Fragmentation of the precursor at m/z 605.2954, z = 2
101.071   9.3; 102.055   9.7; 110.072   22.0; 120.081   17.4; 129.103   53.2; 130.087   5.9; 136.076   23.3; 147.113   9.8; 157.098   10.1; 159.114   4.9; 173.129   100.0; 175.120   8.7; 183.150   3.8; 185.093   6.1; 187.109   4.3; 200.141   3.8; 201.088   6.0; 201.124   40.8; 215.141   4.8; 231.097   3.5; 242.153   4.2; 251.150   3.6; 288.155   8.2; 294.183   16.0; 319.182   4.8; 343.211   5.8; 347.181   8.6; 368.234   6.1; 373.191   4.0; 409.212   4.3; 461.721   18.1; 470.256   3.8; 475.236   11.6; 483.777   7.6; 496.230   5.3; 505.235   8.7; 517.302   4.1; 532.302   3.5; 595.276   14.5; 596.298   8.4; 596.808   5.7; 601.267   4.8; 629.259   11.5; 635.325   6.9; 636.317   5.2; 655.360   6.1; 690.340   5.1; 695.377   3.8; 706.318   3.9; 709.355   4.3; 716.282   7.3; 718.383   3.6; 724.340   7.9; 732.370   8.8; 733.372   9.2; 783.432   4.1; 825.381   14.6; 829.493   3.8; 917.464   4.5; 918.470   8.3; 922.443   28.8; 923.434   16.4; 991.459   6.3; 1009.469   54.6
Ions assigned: 147.113 -> y1 +K, 294.183 -> y2 +F, 409.212 -> y3 +D, 595.276 -> y4 +W, 724.340 -> y5 +E, 825.381 -> y6 +T, 922.443 -> y7 +P, 461.721 -> y7^2+, 1009.469 -> y8 +S, 505.235 -> y8^2+, 201.124 -> b2 +TV, 288.155 -> b3 +S, 129.103 -> y1-H2O, 130.087 -> y1-NH3, 706.318 -> y5-H2O, 991.459 -> y8-H2O, 496.230 -> y8-H2O^2+, 173.129 -> a2, 596.298 -> prec-H2O^2+, 157.098 -> SP-CO internal, 159.114 -> VS-CO internal, 185.093 -> SP internal, 187.109 -> VS internal, 231.097 -> TE internal, 629.259 -> PTEWD internal, 102.055 -> imm. E, 120.081 -> imm. F
Best hit: TVSPTEWDFK
Reliability: 99%
Next best: none close
Formula: C56H80N12O18
Bonds covered: 8 of 9
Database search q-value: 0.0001
From protein: Glutathione-binding protein GsiB (DEACI_3785, A0A8S0X7J9)
Residues: 182-191
Measured neutral mass: 1208.576 Da

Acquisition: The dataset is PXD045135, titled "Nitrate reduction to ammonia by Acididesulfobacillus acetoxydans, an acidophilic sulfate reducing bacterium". The sample under study is from Acididesulfobacillus acetoxydans. Sample conditions: strain: DSM 29876; material: cells; medium: anoxic basal medium with glycerol and yeast extract; time: mid-exponential phase; treatment: nitrate as electron acceptor (20 mM nitrate). Proteins were proteolysed with trypsin. Precursors were fragmented using HCD; instrument: Orbitrap Exploris 480.